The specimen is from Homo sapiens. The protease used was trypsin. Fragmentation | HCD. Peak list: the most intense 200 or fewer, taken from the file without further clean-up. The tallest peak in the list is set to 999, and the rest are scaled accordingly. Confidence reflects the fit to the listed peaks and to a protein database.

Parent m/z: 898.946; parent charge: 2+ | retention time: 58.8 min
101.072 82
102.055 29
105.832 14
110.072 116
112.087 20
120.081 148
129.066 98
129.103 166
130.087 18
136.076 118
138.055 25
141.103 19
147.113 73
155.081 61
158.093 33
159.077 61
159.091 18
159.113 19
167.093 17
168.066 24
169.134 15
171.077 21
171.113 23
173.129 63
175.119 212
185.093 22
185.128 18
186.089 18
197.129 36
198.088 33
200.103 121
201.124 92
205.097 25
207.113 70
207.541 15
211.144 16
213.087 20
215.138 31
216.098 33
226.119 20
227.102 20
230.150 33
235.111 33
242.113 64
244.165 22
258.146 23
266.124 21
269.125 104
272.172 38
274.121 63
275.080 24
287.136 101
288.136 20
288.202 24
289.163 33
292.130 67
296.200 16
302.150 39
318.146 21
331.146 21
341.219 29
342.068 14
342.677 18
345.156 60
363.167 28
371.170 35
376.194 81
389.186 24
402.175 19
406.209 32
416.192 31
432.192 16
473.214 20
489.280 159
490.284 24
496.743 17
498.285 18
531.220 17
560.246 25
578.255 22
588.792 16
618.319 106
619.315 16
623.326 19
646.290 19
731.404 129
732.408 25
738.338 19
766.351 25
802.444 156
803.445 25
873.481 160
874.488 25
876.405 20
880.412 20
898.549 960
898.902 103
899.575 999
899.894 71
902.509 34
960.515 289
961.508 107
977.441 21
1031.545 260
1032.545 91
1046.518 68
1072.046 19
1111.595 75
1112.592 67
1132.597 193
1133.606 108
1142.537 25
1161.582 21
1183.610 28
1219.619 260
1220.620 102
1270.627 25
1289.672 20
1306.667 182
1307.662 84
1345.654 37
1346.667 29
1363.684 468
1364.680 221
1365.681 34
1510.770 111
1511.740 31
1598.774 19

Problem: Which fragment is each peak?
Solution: 175.119 (y1+ +R); 289.163 (y2+ +N); 376.194 (y3+ +S); 489.280 (y4+ +L); 618.319 (y5+ +E); 731.404 (y6+ +L); 802.444 (y7+ +A); 873.481 (y8+ +A); 960.515 (y9+ +S); 1031.545 (y10+ +A); 1132.597 (y11+ +T); 1219.619 (y12+ +S); 1306.667 (y13+ +S); 1363.684 (y14+ +G); 1510.770 (y15+ +F); 129.066 (b2+ +GA); 200.103 (b3+ +A); 287.136 (b4+ +S); 578.255 (b7+ +FGS); 158.093 (y1-NH3+); 269.125 (b4-H2O+); 416.192 (b5-H2O+); 473.214 (b6-H2O+); 560.246 (b7-H2O+); 977.441 (b12-H2O+); 101.072 (a2+); 159.077 (int(AS)); 173.129 (int(LS-CO)); 185.128 (int(AL)); 201.124 (int(LS)); 205.097 (int(FG)); 207.113 (int(SF-CO)); 235.111 (int(SF)); 274.121 (int(SFG-H2O)); 292.130 (int(SFG)); 363.167 (int(ASFG)); 102.055 (imm E); 112.087 (imm R-NH3); 120.081 (imm F); 490.284 (y4+ M+1); 732.408 (y6+ M+1); 803.445 (y7+ M+1); 874.488 (y8+ M+1); 1032.545 (y10+ M+1); 1133.606 (y11+ M+1); 1220.620 (y12+ M+1); 1307.662 (y13+ M+1); 1364.680 (y14+ M+1); 1365.681 (y14+ M+2)

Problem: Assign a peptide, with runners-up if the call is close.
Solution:
1. GAASFGSSTASAALELSNR 0.99